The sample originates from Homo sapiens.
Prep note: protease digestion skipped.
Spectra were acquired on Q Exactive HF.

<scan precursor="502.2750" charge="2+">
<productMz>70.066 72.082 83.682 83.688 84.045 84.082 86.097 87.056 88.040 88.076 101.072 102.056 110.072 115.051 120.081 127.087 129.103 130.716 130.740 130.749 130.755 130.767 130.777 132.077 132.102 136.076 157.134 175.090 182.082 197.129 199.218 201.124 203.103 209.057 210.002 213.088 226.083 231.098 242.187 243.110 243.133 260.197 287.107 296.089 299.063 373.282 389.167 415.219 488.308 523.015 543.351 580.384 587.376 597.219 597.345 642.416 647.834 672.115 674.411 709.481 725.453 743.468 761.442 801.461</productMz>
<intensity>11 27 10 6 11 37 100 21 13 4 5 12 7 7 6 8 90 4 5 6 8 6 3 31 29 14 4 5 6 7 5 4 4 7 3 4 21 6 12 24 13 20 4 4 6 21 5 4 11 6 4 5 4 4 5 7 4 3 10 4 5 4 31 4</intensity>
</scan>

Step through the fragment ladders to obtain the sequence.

For the precursor at m/z 502.2750 in charge state 2+, the neutral mass is 1002.535 Da.

y ladder, read from the C-terminal end, beginning with water plus a proton (19.018):
y1 132.102: +113.084 = L/I
y2 260.197: +128.095 = K
y3 373.282: +113.085 = L/I
y4 488.308: +115.026 = D
y5 587.376: +99.068 = V
y6 674.411: +87.035 = S
y7 761.442: +87.031 = S
End of the y ladder to MH+: 242.10 = possibly N + Q

So far the sequence reads [242.10 Da]SSVDLKL, with masses in place of the unread parts. I and L are not distinguished.

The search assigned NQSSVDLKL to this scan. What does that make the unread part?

- NQ: calculated 242.102, observed 242.10
Whole peptide: calculated 1002.535 Da, measured 1002.535.

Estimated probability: 99%
Peak assignments:
72.082 → V immonium
84.045 → Q-NH3 immonium
84.082 → K-NH3 immonium
86.097 → L/I immonium
87.056 → a1
88.040 → D immonium
101.072 → Q immonium
132.102 → y1
226.083 → b2-NH3
242.187 → y2-H2O
243.110 → b2
260.197 → y2
373.282 → y3
389.167 → int(SSVD)
415.219 → int(SVDL)
488.308 → y4
587.376 → y5
674.411 → y6
761.442 → y7